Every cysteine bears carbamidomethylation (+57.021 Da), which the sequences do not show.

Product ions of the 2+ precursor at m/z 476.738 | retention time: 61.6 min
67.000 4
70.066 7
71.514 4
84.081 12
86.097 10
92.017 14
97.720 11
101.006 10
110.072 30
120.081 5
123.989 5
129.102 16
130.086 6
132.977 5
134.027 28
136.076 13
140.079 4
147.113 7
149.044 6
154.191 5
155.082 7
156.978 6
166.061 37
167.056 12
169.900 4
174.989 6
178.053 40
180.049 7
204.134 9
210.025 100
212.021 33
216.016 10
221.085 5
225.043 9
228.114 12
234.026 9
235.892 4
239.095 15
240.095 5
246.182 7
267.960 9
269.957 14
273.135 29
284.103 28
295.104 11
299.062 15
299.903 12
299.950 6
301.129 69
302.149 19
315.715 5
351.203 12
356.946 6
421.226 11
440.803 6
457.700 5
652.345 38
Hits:
1. YHPGFFGK (prob. 95%)
Source protein: Large ribosomal subunit protein uL15/eL18 domain-containing protein (CHLRE_02g115200v5, A8I2T0); Location: 48-55; Taxon: Chlamydomonas reinhardtii; Residues whose order the peaks leave open: Y1-H2, P3-F5
Fragment matches:
70.066 imm(P)
84.081 imm(K-NH3)
110.072 imm(H)
120.081 imm(F)
129.102 y1-H2O
130.086 y1-NH3
136.076 imm(Y)
147.113 y1
204.134 y2
273.135 a2
301.129 b2
302.149 PGF internal
351.203 y3
652.345 y6

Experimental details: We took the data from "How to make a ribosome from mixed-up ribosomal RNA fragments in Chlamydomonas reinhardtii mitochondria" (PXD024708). Biological source: Chlamydomonas reinhardtii. Digestion protease: trypsin. MS used: Q Exactive.